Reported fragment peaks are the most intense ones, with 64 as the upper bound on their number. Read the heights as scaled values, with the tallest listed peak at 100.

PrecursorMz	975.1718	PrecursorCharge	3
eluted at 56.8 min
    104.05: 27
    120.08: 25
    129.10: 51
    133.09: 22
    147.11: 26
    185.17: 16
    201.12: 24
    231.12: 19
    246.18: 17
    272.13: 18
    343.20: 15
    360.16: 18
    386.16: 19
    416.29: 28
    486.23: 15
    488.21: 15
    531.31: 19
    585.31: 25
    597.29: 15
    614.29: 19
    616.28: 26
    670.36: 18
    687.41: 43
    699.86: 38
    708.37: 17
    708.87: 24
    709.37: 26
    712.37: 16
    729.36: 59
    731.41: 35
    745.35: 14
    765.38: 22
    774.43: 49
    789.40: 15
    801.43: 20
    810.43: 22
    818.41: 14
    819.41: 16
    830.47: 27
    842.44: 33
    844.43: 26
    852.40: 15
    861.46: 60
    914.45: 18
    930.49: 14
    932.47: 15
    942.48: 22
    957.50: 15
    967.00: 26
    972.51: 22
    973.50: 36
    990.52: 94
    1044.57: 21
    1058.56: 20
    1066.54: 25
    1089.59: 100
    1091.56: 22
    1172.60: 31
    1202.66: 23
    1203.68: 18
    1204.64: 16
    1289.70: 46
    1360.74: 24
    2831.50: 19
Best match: MVEQQILMTLQTM[+15.9949]ASLVESSGVDGLVK
Certainty: 0.50
Could also be: MVEQQILMTLQTM[+15.9949]ASIVESSGVDGLVK - 0.50
I/L variants: identical fragment masses.
Matched peaks (top candidate):
y1	147.11
y2	246.18
y4	416.29
y5	531.31
y7	687.41
y8	774.43
y9	861.46
y10	990.52
y11	1089.59
y12	1202.66
y13	1289.70
y14	1360.74
b2	231.12
b3	360.16
b4	488.21
b5	616.28
b6	729.36
b7	842.44
b8	973.50
y1-H2O	129.10
y7-NH3	670.36
y9-NH3	844.43
y10-H2O	972.51
y19-H2O++	967.00
SL internal	201.12
GVD internal	272.13
Imm-M	104.05

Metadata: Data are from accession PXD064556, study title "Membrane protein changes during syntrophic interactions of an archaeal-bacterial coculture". Species in the dataset: Nitratidesulfovibrio vulgaris str. Hildenborough and Methanococcus maripaludis S2. Recorded for this sample: treatment: monoculture; material: whole cells; medium: CCMA medium, anaerobic, 37 °C; time: stationary phase. Digestion: trypsin. Fragment spectra were generated by HCD and measured on Orbitrap Exploris 480.